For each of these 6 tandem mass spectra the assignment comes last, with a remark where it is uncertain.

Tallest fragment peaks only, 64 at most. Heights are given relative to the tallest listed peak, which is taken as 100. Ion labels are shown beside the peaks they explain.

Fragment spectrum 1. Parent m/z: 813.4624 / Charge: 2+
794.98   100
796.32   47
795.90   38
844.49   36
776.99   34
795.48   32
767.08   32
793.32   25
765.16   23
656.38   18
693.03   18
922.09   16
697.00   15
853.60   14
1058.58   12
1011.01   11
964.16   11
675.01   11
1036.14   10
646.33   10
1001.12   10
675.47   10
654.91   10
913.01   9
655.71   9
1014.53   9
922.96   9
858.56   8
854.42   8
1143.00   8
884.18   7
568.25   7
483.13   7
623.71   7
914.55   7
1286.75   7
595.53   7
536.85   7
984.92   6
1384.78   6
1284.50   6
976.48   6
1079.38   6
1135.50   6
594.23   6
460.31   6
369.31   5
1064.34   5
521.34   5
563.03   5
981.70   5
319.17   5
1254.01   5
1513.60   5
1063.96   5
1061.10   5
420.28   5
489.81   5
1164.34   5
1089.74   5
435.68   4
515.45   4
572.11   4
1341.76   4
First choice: not identified

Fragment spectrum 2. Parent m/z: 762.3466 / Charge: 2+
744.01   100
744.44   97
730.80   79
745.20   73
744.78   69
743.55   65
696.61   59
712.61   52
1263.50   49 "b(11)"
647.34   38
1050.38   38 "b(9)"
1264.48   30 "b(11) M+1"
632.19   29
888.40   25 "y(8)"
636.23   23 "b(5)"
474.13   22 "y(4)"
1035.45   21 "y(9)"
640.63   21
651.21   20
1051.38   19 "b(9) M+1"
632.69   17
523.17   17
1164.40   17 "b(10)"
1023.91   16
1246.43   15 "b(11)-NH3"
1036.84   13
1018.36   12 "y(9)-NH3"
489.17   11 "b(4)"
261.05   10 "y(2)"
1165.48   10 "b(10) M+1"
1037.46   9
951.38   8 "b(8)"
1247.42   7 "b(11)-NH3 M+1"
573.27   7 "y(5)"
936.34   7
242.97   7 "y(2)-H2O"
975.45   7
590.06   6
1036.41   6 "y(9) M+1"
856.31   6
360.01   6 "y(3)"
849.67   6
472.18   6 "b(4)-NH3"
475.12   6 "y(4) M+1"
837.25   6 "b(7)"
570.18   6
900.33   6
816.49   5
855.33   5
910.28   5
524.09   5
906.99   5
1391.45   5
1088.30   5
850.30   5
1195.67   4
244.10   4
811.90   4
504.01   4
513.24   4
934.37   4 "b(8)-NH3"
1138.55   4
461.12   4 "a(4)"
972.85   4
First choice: NNPYFNSNVNVQN
Reliability: 0.99

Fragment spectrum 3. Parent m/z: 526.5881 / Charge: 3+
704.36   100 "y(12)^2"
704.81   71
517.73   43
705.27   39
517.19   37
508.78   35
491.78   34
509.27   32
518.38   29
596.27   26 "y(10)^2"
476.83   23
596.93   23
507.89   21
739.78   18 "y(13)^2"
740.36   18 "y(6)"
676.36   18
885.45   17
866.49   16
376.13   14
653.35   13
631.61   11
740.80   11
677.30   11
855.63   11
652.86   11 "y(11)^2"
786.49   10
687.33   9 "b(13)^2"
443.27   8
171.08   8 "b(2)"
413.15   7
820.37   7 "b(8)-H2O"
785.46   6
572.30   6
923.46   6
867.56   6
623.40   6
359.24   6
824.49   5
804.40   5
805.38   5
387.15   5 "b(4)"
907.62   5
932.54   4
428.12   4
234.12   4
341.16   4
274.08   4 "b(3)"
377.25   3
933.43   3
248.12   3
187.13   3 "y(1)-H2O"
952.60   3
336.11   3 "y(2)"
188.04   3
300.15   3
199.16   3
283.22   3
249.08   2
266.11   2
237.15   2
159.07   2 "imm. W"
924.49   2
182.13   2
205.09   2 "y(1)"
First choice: VACIGAWHPAHVMW
Reliability: 0.90

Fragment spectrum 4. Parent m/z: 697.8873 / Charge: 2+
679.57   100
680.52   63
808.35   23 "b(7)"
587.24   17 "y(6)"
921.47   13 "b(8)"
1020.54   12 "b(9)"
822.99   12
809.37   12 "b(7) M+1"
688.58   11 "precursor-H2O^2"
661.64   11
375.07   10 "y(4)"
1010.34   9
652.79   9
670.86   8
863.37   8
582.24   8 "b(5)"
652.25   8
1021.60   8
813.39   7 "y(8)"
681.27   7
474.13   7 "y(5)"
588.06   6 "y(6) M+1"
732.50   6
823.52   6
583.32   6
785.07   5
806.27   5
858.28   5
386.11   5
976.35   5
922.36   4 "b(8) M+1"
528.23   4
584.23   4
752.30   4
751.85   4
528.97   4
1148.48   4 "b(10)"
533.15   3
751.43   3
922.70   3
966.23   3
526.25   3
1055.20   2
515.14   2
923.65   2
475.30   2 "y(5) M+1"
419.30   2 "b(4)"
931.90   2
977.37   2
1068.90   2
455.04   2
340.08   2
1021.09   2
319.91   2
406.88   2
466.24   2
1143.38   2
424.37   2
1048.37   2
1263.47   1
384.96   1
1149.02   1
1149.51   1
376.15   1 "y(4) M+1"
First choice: YLAAYLLLVQGGN
Reliability: 0.99

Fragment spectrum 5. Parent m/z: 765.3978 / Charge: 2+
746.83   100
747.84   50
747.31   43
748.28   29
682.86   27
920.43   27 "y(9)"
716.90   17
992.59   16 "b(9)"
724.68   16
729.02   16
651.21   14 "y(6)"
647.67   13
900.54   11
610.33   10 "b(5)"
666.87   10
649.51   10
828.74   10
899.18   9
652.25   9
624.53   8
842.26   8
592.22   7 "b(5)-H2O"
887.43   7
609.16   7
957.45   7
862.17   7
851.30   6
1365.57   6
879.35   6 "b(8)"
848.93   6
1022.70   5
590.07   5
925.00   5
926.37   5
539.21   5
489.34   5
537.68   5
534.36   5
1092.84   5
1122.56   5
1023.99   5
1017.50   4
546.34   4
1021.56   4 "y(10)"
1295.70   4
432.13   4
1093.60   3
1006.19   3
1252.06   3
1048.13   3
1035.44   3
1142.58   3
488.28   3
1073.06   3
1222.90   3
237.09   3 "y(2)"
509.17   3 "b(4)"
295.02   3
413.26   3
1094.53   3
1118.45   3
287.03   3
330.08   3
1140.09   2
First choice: FVDFTPATITSLAF
Reliability: 0.90

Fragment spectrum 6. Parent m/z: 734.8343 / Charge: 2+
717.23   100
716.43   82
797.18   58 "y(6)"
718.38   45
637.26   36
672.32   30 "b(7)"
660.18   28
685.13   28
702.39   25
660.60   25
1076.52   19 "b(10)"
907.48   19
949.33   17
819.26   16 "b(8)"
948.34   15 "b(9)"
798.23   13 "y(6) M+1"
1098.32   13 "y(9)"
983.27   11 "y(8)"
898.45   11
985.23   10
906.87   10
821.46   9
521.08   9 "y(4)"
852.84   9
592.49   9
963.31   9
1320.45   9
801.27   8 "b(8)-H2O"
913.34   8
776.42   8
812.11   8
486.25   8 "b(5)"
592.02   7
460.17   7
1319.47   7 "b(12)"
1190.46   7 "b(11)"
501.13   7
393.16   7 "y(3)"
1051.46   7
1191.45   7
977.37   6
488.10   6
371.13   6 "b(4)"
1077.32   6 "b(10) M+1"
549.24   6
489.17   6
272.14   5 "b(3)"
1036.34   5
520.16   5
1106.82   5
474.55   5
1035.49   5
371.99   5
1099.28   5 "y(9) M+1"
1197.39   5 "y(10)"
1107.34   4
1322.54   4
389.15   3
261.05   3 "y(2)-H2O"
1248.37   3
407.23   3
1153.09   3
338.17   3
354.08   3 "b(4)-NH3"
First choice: TVAVDSVFEQNEM
Reliability: 0.99

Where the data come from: Sample source (organism): Saccharomyces cerevisiae. Protein cleavage by trypsin. Note that the instrument was Orbitrap Eclipse. MS2 resolution: low (0.5 m/z tolerance).